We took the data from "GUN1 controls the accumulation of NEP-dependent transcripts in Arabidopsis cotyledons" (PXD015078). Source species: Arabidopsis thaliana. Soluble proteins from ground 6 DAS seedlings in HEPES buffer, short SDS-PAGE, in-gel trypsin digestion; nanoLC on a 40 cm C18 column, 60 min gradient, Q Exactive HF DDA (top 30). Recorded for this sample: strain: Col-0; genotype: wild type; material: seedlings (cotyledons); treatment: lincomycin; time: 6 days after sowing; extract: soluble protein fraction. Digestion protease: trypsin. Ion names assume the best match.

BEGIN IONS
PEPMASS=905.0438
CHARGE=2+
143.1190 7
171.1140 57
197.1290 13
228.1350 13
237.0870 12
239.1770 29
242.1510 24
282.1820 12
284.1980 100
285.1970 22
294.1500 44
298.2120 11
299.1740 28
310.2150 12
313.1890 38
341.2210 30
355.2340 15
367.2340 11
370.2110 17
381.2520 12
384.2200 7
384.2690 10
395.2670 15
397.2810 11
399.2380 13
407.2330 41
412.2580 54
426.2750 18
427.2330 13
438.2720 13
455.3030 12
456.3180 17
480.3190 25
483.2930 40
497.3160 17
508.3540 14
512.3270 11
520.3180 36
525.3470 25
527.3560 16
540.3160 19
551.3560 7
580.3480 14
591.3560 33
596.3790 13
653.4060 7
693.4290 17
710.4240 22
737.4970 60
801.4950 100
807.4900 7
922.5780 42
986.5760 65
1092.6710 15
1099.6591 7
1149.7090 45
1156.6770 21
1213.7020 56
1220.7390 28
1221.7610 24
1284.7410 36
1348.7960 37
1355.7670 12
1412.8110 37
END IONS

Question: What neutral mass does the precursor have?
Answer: Using (m/z − 1.00728) × 2, the mass is 1808.073 Da.

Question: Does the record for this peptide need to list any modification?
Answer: Yes, specifically oxidation on M18.

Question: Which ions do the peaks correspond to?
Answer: 294.1500 (y2); 407.2330 (y3); 520.3180 (y4); 591.3560 (y5); 801.4950 (y7); 986.5760 (y9); 1099.6591 (y10); 1156.6770 (y11); 1213.7020 (y12); 1284.7410 (y13); 1355.7670 (y14); 1412.8110 (y15); 171.1140 (b2); 284.1980 (b3); 397.2810 (b4); 525.3470 (b6); 596.3790 (b7); 653.4060 (b8); 710.4240 (b9); 456.3180 (y4-CH4SO); 527.3560 (y5-CH4SO); 737.4970 (y7-CH4SO); 922.5780 (y9-CH4SO); 1149.7090 (y12-CH4SO); 1220.7390 (y13-CH4SO); 1348.7960 (y15-CH4SO); 143.1190 (a2); 228.1350 (int(GGI)); 242.1510 (int(LGA)); 282.1820 (int(PLA)); 298.2120 (int(AIL)); 299.1740 (int(IGQ)); 313.1890 (int(LGAA)); 355.2340 (int(AILG)); 395.2670 (int(PLAL)); 508.3540 (int(PLALL))

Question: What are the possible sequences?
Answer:
  VAILGAAGGIGQPLALLM(+15.99)K 0.99

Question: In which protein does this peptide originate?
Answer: Malate dehydrogenase 1, mitochondrial (At1g53240, Q9ZP06), residues 32 to 50 (not unique: other genes encoding it, 3).

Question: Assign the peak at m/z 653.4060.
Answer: Peak m/z 653.4060 -> b8: the first 8 residues (VAILGAAG), charge 1+.

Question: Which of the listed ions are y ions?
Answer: y2, y3, y4, y5, y7, y9, y10, y11, y12, y13, y14 and y15.

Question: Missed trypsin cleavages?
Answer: None.